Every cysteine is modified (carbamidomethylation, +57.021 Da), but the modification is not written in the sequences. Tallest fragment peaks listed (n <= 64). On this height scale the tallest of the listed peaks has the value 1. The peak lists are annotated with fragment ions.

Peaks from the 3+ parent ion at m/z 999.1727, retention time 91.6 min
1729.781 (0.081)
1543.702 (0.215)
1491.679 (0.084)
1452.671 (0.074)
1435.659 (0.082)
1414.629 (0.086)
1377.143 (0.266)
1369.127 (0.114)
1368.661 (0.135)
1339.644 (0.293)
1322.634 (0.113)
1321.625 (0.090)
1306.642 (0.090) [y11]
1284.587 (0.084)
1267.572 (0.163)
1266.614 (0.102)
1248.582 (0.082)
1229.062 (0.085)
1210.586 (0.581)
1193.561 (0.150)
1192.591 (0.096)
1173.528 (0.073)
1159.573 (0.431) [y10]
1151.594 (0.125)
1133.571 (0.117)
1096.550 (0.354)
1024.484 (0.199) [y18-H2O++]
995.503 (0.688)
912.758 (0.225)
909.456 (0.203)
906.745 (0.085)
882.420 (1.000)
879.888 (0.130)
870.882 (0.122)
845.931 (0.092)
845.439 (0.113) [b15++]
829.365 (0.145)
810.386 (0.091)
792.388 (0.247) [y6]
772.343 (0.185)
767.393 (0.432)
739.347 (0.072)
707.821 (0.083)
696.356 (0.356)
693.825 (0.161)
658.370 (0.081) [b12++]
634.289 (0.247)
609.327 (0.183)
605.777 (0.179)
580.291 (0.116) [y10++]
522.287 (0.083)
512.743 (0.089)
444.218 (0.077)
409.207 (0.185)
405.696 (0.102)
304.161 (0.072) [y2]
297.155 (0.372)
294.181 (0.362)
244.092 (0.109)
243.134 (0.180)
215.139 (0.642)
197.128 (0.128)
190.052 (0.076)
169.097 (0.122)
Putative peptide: LLIQHPLDSQVAMNEFPAAQPLYDER (tentative, 60%)

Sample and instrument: Organism: Bos taurus. The sample: material: testes parenchyma. The digest was prepared with trypsin. Data were collected with HCD fragmentation on Q Exactive.